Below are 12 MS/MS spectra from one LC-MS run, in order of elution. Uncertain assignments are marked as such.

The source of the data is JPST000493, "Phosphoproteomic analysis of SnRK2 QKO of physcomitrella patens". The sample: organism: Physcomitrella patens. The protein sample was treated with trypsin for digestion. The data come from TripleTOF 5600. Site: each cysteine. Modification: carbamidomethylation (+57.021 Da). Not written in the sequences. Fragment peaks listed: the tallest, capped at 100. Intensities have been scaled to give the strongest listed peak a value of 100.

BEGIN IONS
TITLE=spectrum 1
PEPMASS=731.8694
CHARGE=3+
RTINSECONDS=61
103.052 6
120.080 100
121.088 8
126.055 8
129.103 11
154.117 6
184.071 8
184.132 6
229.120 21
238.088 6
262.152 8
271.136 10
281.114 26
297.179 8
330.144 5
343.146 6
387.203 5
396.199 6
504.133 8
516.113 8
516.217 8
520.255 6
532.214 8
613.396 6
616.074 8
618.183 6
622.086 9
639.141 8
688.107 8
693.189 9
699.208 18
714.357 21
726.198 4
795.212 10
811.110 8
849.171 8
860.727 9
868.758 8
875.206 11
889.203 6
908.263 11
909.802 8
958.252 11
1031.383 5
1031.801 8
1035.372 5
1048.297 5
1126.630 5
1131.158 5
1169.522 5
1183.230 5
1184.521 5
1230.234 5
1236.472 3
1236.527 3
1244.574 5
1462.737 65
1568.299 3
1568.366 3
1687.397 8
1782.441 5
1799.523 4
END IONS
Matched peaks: none made
ID: unidentified

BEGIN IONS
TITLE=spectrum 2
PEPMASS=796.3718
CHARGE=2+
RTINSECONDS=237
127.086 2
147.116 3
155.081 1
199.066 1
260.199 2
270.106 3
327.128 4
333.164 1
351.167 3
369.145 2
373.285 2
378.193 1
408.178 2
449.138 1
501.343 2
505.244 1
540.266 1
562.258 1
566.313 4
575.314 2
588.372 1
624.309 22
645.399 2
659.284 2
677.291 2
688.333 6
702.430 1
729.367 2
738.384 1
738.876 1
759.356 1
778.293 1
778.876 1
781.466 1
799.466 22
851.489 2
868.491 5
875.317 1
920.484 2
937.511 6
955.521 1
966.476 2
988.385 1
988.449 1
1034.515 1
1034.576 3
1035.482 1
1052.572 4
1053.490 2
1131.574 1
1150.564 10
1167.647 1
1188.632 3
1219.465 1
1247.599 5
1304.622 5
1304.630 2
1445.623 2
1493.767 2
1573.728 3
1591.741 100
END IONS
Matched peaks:
- y1 +K, 147.116
- y2 +L, 260.199
- y3 +L, 373.285
- y5 +GA, 501.343
- y6 +S, 588.372
- y7 +G, 645.399
- y9 +PG, 799.466
- y10 +S[+79.9663], 966.476
- y11 +S, 1053.490
- y12 +P, 1150.564
- y13 +P, 1247.599
- y13^2, 624.309
- y14 +G, 1304.622
- y15^2 +A, 688.333
- b14, 1219.465
- b16 +LL, 1445.623
- y9-H2O, 781.466
- y10-H3PO4, 868.491
- y11-H3PO4, 955.521
- y11-H2O, 1035.482
- y12-H3PO4, 1052.572
- y13-H3PO4^2, 575.314
- b3-H2O, 270.106
- b4-H2O, 327.128
- precursor, 1591.741
- internal GP-CO, 127.086
- internal GP, 155.081
ID: ESAGPPSS[+79.9663]PGGSGALLK (0.99)
Elemental formula: C64H107N18O27P
Mass error: -0.0 ppm
Residues whose order the peaks leave open: E1-S2, P9-G10, G13-A14

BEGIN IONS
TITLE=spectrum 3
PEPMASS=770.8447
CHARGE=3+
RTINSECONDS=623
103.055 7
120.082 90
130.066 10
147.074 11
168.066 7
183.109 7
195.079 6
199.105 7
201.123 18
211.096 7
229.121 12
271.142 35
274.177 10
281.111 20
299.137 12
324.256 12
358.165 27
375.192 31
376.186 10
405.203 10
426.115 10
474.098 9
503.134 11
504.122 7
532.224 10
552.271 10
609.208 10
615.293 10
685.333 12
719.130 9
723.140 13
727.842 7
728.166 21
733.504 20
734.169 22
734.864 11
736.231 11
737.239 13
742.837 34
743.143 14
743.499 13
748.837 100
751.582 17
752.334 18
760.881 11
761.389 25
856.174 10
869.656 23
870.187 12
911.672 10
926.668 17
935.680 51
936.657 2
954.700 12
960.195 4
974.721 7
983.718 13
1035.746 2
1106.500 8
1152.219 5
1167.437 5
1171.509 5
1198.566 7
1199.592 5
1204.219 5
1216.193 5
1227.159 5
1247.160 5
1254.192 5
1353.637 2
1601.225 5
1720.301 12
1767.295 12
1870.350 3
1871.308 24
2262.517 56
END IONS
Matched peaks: none made
ID: not identified

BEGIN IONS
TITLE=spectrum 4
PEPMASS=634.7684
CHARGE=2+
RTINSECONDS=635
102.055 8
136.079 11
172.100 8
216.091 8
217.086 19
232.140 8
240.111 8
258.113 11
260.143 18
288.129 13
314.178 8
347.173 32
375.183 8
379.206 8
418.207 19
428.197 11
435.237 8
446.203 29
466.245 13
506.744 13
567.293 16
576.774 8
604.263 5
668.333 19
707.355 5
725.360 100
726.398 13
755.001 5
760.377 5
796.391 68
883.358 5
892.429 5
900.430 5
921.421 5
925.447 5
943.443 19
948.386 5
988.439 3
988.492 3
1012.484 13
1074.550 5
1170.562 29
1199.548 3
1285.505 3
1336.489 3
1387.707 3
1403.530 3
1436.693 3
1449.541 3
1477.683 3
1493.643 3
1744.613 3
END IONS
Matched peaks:
- y2 +GR, 232.140
- y3 +F, 379.206
- y4 +S, 466.245
- y5 +T, 567.293
- y6 +T, 668.333
- y7 +G, 725.360
- y8 +A, 796.391
- y7-H2O, 707.355
- y9-H2O, 925.447
- y10-H3PO4, 1012.484
- y10-H3PO4^2, 506.744
- b5-H3PO4, 446.203
- b7-H3PO4, 604.263
ID: SAS[+79.9663]FAGTTSFGR (0.98)
Elemental formula: C51H78N15O21P
Mass error: -0.9 ppm
Residues whose order the peaks leave open: S1-F4, G11-R12

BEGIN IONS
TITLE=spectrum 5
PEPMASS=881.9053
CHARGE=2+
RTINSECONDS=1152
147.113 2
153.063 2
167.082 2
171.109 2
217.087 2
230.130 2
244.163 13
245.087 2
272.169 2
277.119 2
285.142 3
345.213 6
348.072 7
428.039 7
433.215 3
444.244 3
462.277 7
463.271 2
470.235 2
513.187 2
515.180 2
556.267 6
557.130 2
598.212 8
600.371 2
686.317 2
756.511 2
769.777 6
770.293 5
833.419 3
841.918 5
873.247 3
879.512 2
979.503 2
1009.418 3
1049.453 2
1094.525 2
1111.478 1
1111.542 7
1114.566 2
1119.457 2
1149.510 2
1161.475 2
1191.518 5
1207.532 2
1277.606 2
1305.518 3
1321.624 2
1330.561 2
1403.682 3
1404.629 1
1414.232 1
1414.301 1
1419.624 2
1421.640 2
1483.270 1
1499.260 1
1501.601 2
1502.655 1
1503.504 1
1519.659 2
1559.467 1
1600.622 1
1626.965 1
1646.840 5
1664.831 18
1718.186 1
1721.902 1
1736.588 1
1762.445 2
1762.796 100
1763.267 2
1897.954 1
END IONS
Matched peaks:
- y1 +K, 147.113
- y2 +P, 244.163
- y3 +T, 345.213
- y6 +AAI, 600.371
- y9 +SEY, 979.503
- b2 +FE, 277.119
- b3 +R, 433.215
- b11, 1305.518
- b13 +IT, 1519.659
- b6-H3PO4, 686.317
- b11-H3PO4, 1207.532
- precursor, 1762.796
ID: FERPSS[+79.9663]SEYAAITPK (0.45) or FERPS[+79.9663]SSEYAAITPK (0.35) or FERPSSS[+79.9663]EYAAITPK (0.05)
The doubt is over which residue is modified.

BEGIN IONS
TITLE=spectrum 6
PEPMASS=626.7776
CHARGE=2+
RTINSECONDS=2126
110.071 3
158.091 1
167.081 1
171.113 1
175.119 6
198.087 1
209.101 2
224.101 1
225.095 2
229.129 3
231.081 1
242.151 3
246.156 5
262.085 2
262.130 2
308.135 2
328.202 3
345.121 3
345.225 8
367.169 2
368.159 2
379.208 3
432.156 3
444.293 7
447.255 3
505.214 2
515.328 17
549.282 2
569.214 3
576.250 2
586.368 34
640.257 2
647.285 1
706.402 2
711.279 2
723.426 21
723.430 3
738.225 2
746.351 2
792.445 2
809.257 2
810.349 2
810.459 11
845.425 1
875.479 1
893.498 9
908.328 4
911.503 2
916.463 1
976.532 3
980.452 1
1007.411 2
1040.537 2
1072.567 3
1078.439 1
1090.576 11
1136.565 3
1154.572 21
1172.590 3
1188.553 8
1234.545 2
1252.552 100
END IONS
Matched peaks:
- y1 +R, 175.119
- y2 +A, 246.156
- y3 +V, 345.225
- y4 +V, 444.293
- y5 +A, 515.328
- y6 +A, 586.368
- y7 +H, 723.426
- y8 +S, 810.459
- b3 +GGM[+15.9949], 262.085
- b7, 738.225
- b8 +A, 809.257
- b9 +V, 908.328
- b11 +VA, 1078.439
- y1-NH3, 158.091
- y2-NH3, 229.129
- y3-NH3, 328.202
- y7-NH3, 706.402
- y8-H2O, 792.445
- y9-H3PO4, 893.498
- y9-H3PO4^2, 447.255
- y10-H3PO4, 1040.537
- y11-H3PO4^2, 549.282
- b3-CH4SO, 198.087
- b4-H3PO4, 345.121
- b5-H3PO4, 432.156
- b6-H3PO4, 569.214
- b7-H3PO4, 640.257
- b9-H3PO4, 810.349
- precursor, 1252.552
- internal AV, 171.113
- internal AAV, 242.151
- internal HAAV, 379.208
- imm. H, 110.071
ID: GGM[+15.9949]T[+79.9663]SHAAVVAR (0.90) or GGM[+15.9949]TS[+79.9663]HAAVVAR (0.05)
The doubt is over which residue is modified.
Elemental formula: C47H82N17O19PS
Mass error: -2.0 ppm
Residues whose order the peaks leave open: G1-M3

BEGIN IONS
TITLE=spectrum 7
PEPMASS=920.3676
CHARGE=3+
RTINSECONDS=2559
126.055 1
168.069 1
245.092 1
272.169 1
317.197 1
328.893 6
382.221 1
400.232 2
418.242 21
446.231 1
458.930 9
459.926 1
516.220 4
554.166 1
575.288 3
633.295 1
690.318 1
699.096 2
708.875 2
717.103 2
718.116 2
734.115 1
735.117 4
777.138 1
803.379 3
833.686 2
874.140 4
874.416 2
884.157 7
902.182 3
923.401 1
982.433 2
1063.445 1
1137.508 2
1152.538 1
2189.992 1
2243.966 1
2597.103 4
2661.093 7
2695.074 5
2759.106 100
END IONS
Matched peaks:
- y3 +AAR, 317.197
- y4 +E, 446.231
- y5 +E, 575.288
- y6 +D, 690.318
- y7 +L, 803.379
- y15^2, 923.401
- y12-H3PO4^2, 708.875
- y15-H3PO4^2, 874.416
- precursor, 2759.106
ID: YPM[+15.9949]EDM[+15.9949]DESDFIRQS[+79.9663]LDEEAAR (0.80) or YPM[+15.9949]EDM[+15.9949]DES[+79.9663]DFIRQSLDEEAAR (0.10)
The doubt is over which residue is modified.

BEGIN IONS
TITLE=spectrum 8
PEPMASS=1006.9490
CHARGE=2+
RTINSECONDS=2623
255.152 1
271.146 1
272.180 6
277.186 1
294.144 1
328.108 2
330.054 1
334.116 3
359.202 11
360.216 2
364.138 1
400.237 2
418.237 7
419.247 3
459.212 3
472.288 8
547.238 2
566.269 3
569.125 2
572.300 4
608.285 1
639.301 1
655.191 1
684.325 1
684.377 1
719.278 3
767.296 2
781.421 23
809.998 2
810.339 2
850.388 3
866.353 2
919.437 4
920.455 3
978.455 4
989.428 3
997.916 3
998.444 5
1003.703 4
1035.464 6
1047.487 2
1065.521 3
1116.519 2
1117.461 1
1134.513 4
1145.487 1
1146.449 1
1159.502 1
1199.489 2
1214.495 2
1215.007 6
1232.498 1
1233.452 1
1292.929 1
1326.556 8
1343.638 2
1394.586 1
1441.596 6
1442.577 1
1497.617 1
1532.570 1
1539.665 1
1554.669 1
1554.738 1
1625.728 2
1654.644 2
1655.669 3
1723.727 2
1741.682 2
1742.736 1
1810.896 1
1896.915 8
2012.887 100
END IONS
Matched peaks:
- y3 +SPR, 359.202
- y4 +L, 472.288
- y6 +PD, 684.377
- y7 +P, 781.421
- y9 +SS[+79.9663], 1035.464
- y11 +YQ, 1326.556
- y12 +D, 1441.596
- y13 +L, 1554.669
- b4, 459.212
- b5 +L, 572.300
- b7 +DY, 850.388
- b8 +Q, 978.455
- y10-H3PO4, 1065.521
- y10-H2O, 1145.487
- y12-H3PO4, 1343.638
- b10-H3PO4, 1134.513
- b15-H2O, 1723.727
- precursor-NH3^2, 998.444
- precursor, 2012.887
ID: LSEELDYQSS[+79.9663]PPDLSPR (0.80) or LSEELDYQS[+79.9663]SPPDLSPR (0.15)
The doubt is over which residue is modified.

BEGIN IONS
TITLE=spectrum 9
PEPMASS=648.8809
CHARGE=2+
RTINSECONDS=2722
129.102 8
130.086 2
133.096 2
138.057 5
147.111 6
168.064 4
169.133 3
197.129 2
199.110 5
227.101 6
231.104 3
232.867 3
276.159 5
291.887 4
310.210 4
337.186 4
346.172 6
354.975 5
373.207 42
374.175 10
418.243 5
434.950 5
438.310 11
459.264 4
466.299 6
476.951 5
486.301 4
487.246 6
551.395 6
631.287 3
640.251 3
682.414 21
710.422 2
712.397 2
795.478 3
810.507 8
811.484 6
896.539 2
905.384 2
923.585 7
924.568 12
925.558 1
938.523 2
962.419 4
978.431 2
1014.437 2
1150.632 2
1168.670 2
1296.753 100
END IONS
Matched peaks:
- y1 +K, 147.111
- y2 +E, 276.159
- y3 +P, 373.207
- y4 +I, 486.301
- y6 +PV, 682.414
- y7 +K, 810.507
- y8 +I, 923.585
- b3 +[-17.0265]-QYV, 374.175
- b4 +I, 487.246
- b6 +KP, 712.397
- b7 +V, 811.484
- b8 +I, 924.568
- b10 +PE, 1150.632
- y1-H2O, 129.102
- y1-NH3, 130.086
- a3, 346.172
- precursor, 1296.753
- internal PVI, 310.210
ID: [-17.0265]-QYVIKPVIPEK (0.99)
Elemental formula: C63H101N13O16
Mass error: -1.3 ppm
Residues whose order the peaks leave open: Q1-V3

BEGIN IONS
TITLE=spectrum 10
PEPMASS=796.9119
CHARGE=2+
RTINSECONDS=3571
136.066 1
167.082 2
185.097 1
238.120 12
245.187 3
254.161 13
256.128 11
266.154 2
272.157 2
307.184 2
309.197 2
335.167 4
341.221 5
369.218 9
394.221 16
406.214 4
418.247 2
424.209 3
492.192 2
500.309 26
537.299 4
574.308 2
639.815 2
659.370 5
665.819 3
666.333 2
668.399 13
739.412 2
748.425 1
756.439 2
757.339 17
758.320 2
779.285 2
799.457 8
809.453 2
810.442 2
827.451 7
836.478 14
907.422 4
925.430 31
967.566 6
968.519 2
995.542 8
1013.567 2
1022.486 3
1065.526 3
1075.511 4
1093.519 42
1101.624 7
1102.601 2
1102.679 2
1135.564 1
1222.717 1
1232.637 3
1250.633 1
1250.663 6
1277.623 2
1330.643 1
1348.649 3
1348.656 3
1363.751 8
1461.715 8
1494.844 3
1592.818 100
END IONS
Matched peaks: none made
ID: unidentified

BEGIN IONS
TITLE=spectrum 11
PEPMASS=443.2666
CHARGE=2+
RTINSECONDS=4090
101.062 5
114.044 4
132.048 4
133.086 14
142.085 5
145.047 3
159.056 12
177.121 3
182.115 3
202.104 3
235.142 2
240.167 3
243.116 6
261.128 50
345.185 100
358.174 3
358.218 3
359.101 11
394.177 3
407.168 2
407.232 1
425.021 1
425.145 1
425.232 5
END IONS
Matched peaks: none made
ID: no peptide assigned

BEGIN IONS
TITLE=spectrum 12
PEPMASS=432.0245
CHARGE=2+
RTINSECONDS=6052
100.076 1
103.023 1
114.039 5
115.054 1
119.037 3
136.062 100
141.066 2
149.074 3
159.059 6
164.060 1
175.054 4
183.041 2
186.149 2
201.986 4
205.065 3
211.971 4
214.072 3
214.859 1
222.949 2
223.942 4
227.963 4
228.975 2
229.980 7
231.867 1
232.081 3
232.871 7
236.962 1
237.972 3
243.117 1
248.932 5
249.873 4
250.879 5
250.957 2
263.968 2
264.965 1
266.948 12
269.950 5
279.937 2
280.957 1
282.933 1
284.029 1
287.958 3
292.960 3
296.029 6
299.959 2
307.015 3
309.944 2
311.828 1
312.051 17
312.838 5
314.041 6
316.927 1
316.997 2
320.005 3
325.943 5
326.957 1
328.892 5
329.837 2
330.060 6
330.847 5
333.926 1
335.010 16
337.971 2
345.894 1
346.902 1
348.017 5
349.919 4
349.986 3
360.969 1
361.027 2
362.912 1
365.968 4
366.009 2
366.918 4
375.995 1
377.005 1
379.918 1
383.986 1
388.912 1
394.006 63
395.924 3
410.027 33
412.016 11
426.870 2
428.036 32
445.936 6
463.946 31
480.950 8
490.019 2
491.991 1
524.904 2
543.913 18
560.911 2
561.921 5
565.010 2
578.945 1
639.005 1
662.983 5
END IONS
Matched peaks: none made
ID: no confident match